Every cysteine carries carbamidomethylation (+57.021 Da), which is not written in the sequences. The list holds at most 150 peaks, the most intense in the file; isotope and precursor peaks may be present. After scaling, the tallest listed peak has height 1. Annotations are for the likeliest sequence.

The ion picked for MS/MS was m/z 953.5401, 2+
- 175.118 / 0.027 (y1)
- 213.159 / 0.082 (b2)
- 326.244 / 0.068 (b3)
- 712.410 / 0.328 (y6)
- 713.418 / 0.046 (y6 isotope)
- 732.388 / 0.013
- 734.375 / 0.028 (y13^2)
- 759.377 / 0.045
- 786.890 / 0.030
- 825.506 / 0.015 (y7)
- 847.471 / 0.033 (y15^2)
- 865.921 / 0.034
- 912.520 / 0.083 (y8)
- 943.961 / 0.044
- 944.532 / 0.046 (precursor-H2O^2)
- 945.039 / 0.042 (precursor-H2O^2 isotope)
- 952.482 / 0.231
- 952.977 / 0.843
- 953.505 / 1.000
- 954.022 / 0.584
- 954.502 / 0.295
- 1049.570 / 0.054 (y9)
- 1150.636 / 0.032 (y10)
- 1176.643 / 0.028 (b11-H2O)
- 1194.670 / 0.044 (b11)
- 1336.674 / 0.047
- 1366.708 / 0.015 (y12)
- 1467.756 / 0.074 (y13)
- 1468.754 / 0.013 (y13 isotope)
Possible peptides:
1) VLLLTDTTHSIPVQVNR (very high)
Mods: none | Molecular formula: C84H144N24O26 | Calculated monoisotopic mass: 1905.0684 Da | Precursor mass error: -1.4 ppm | Cleavages seen: 10 of 16 | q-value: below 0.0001 | Source protein: Cell shape-determining protein MreC (mreC, Q88PB6) | Protein positions: 153-169 | Taxon: Pseudomonas putida | Observed mass: 1905.066 Da

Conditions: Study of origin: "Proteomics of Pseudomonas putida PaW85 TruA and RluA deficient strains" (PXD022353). The sample comes from Pseudomonas putida KT2440. Conditions of this sample: strain: PaW85 (KT2440 isogenic); material: whole cells; genotype: truA deletion; medium: M9 glucose + casamino acids; time: mid-log phase. The peptides result from digestion with trypsin. Measurements were performed with LTQ Orbitrap XL as the instrument.